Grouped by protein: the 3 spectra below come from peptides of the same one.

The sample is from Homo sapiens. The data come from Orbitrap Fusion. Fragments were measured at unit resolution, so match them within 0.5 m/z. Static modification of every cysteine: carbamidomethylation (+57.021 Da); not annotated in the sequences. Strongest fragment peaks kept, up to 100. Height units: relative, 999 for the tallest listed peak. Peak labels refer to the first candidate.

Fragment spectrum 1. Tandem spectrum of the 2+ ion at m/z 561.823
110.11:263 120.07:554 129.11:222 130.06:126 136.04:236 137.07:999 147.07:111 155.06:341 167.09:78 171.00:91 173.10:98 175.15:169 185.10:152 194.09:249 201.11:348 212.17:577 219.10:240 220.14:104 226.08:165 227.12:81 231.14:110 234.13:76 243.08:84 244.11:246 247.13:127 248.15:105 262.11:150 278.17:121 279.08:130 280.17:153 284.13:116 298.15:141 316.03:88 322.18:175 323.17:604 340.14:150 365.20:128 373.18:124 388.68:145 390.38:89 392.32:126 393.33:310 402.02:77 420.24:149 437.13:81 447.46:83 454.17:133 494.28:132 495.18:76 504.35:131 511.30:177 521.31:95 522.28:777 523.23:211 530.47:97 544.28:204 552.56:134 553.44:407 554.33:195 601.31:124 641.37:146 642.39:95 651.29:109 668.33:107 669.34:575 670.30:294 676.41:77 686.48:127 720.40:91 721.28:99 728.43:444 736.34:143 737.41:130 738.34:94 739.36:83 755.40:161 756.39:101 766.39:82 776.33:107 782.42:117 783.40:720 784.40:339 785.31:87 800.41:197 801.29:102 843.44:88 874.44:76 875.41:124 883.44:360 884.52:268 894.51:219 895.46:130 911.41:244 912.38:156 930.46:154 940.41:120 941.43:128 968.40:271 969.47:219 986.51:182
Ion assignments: 120.07 imm F | 137.07 y1-H2O+ | 155.06 y1+ | 194.09 y2-H2O+ | 212.17 y2+ | 262.11 b2-H2O+ | 280.17 b2+ | 322.18 y3-H2O+ | 323.17 y3-NH3+ | 340.14 y3+ | 365.20 a3+ | 393.33 b3+ | 437.13 y4-NH3+ | 454.17 y4+ | 522.28 b4+ | 523.23 b4+ iso1 | 601.31 y5+ | 651.29 b5-H2O+ | 669.34 b5+ | 670.30 b5+ iso1 | 766.39 b6-NH3+ | 783.40 b6+ | 784.40 b6+ iso1 | 843.44 y7+ | 911.41 b7+ | 912.38 b7+ iso1 | 968.40 b8+
Proposed sequence: R[Label:13C(6)15N(4)]LLEFNQGK[Label:13C(6)15N(2)] (confidence 99%)

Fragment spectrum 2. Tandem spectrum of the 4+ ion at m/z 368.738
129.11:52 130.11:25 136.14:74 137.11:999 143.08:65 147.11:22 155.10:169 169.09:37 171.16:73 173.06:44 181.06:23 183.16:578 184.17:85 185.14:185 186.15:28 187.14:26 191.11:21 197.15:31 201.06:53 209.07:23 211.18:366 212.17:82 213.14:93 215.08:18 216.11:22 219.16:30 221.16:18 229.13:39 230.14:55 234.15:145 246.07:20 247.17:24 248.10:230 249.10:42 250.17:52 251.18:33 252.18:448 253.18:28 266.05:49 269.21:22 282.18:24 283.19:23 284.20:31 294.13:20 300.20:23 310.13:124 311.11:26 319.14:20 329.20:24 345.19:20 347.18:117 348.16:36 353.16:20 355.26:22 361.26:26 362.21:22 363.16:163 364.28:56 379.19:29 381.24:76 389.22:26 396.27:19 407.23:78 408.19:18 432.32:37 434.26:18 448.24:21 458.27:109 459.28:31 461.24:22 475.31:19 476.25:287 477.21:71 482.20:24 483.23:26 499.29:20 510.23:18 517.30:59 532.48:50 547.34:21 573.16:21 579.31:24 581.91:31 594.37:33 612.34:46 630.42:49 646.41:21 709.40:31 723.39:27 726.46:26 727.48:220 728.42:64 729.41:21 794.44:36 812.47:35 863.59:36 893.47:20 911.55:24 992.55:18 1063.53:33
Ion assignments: 137.11 y1-H2O+ | 155.10 y1+ | 169.09 a2+ | 197.15 b2+ | 234.15 y2-H2O+ | 252.18 y2+ | 282.18 a3+ | 310.13 b3+ | 363.16 y3-H2O+ | 364.28 y3-H2O+ iso1 | 381.24 y3+ | 432.32 y7++ | 458.27 y12+++ | 517.30 y4+ | 581.91 y10++ | 630.42 y5+ | 727.48 y6+ | 863.59 y7+ | 992.55 y8+
Proposed sequence: VPLVAEK[Label:13C(6)15N(2)]PLK[Label:13C(6)15N(2)]EPK[Label:13C(6)15N(2)] (confidence 99%)

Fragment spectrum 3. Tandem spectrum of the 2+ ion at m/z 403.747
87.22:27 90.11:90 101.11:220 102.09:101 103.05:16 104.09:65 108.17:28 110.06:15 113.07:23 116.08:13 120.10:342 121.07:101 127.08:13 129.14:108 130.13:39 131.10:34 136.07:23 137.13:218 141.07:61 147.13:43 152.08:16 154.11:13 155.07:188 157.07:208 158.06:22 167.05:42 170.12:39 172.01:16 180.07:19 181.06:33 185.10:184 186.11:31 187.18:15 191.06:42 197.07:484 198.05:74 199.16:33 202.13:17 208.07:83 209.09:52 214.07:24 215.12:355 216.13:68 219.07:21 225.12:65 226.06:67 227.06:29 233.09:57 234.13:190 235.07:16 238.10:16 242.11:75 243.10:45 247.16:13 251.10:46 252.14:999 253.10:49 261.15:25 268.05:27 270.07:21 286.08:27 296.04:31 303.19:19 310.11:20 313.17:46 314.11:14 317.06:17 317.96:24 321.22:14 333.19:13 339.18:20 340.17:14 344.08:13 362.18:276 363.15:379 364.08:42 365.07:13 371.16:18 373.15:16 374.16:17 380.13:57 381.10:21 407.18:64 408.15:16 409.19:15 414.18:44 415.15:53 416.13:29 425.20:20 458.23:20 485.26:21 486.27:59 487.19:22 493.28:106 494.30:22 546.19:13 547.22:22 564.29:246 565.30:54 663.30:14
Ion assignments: 137.13 y1-H2O+ | 155.07 y1+ | 215.12 a2+ | 225.12 b2-H2O+ | 234.13 y2-H2O+ | 252.14 y2+ | 286.08 a3+ | 296.04 b3-H2O+ | 362.18 y3-H2O+ | 363.15 y3-NH3+ | 364.08 y3-NH3+ iso1 | 380.13 y3+ | 493.28 y4+ | 494.30 y4+ iso1 | 564.29 y5+ | 565.30 y5+ iso1
Proposed sequence: ELALQPK[Label:13C(6)15N(2)] (confidence 99%)

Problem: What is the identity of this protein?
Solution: Glycine--tRNA ligase (GARS1, P41250).

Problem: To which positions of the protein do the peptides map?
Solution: ELALQPK (109-115), RLLEFNQGK (310-318), VPLVAEKPLKEPK (478-490).

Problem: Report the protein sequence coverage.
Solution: 29/739 residues (4%).